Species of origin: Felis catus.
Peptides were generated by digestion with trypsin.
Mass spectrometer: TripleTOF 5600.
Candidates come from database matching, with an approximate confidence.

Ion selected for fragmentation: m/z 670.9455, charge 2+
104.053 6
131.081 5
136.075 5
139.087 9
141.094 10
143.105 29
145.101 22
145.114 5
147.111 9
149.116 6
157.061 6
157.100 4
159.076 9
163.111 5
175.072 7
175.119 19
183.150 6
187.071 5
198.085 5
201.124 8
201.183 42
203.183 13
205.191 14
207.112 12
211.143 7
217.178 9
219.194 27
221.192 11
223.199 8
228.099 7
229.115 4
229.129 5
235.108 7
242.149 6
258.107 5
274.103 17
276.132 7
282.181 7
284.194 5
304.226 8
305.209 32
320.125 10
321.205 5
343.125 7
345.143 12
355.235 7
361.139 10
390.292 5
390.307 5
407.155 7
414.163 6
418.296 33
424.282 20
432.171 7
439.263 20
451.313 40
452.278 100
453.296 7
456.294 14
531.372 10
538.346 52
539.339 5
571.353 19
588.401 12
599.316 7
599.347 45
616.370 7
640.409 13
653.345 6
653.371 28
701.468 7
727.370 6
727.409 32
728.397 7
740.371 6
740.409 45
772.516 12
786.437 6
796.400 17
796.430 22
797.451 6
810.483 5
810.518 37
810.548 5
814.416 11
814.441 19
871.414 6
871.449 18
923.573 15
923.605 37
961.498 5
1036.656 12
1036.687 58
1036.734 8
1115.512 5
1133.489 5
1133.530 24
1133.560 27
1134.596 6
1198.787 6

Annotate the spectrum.
mz,ion
175.12,y1
456.29,y4
640.41,y6
810.52,y8
923.61,y9
418.30,b1
531.37,b2
588.40,b3
772.52,b5
229.13,y2-NH3
439.26,y4-NH3
390.31,a1

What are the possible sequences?
1. [+304.2054]-LLGIALPLAR	very high, 99%

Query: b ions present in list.
b1, b2, b3 and b5.

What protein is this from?
NADPH oxidase 2 (CYBB, A0ABI7VUM0), residues 45 to 54.

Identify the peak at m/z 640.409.
Ion y6 is the peak at m/z 640.409: the last 6 residues (ALPLAR), charge 1+.

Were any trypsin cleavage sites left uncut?
No missed cleavages.